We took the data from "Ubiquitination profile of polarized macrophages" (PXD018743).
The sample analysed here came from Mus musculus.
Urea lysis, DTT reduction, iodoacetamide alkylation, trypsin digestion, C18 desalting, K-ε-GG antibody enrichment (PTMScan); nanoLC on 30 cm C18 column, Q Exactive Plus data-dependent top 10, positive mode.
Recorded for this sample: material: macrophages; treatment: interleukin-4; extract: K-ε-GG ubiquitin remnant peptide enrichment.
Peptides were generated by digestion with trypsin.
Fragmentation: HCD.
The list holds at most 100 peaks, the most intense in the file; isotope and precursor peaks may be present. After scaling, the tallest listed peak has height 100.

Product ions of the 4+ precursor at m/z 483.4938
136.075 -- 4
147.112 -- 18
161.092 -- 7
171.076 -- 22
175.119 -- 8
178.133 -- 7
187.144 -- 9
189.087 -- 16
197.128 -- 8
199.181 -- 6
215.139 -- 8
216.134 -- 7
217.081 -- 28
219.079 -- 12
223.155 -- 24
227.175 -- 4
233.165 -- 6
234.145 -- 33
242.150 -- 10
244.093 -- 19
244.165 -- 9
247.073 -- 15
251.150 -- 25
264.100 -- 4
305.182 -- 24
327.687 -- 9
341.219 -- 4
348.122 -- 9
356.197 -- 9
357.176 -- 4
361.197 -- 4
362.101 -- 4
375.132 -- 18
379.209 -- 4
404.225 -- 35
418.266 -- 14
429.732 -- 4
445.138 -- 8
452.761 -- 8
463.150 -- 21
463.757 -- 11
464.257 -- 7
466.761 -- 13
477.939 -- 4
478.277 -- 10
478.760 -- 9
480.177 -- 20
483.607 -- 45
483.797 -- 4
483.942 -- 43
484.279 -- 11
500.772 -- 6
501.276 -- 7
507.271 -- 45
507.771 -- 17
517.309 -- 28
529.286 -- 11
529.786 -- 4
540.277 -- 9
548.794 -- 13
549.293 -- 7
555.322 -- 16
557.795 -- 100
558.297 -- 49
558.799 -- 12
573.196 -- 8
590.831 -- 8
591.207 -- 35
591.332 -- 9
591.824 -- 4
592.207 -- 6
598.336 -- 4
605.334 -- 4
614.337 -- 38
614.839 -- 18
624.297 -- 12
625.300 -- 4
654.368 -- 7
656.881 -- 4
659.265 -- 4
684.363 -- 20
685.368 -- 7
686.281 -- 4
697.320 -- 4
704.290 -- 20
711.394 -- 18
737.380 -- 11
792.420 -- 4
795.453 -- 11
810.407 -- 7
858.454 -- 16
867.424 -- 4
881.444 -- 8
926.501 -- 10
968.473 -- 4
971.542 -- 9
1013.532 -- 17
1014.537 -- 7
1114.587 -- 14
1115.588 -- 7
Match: TDMDQIITSK(+114.04)EHLASK
Estimated probability: 0.99
Modified residues: a diglycine remnant of ubiquitin on K10; Formula: C80H135N23O30S; Theoretical neutral mass: 1929.9466 Da; Mass error: -0.3 ppm; Bonds covered: 14 of 15; Protein match: Protein Niban 2 (Niban2, Q8R1F1); Taxon: Mus musculus; Precursor neutral mass: 1929.946 Da; Stretches of unproven order: T1-D2
Interpreted peaks:
| m/z | ion |
|---|---|
| 147.112 | y(1) |
| 234.145 | y(2) |
| 305.182 | y(3) |
| 418.266 | y(4) |
| 555.322 | y(5) |
| 684.363 | y(6) |
| 926.501 | y(7) |
| 463.757 | y(7)^2+ |
| 1013.532 | y(8) |
| 507.271 | y(8)^2+ |
| 1114.587 | y(9) |
| 557.795 | y(9)^2+ |
| 614.337 | y(10)^2+ |
| 792.420 | y(13)^2+ |
| 217.081 | b(2) |
| 348.122 | b(3) |
| 463.150 | b(4) |
| 591.207 | b(5) |
| 704.290 | b(6) |
| 624.297 | b(10)^2+ |
| 216.134 | y(2)-H2O |
| 548.794 | y(9)-H2O^2+ |
| 605.334 | y(10)-H2O^2+ |
| 445.138 | b(4)-H2O |
| 573.196 | b(5)-H2O |
| 686.281 | b(6)-H2O |
| 189.087 | a(2) |
| 187.144 | internal IT-CO |
| 197.128 | internal IT-H2O |
| 199.181 | internal II-CO |
| 215.139 | internal IT |
| 219.079 | internal DM-CO |
| 227.175 | internal II |
| 242.150 | internal QI |
| 244.093 | internal DQ |
| 247.073 | internal DM |
| 357.176 | internal DQI |
| 362.101 | internal DMD |
| 375.132 | internal MDQ |
| 464.257 | y(7)^2+ isotope |
| 507.771 | y(8)^2+ isotope |
| 549.293 | y(9)-H2O^2+ isotope |
| 558.297 | y(9)^2+ isotope |
| 558.799 | y(9)^2+ 2nd isotope |
| 592.207 | b(5) isotope |
| 614.839 | y(10)^2+ isotope |
| 685.368 | y(6) isotope |
| 1014.537 | y(8) isotope |
| 1115.588 | y(9) isotope |
Probable co-eluting peptide: HLQVIFGHLAASR (3+, m/z 483.61): y(1) 175.119, b(2) 251.150, b(3) 379.209, y(4) 404.225, b(4) 478.277, y(5) 517.309, y(6) 654.368, b(7) 795.453, y(8) 858.454, y(9) 971.542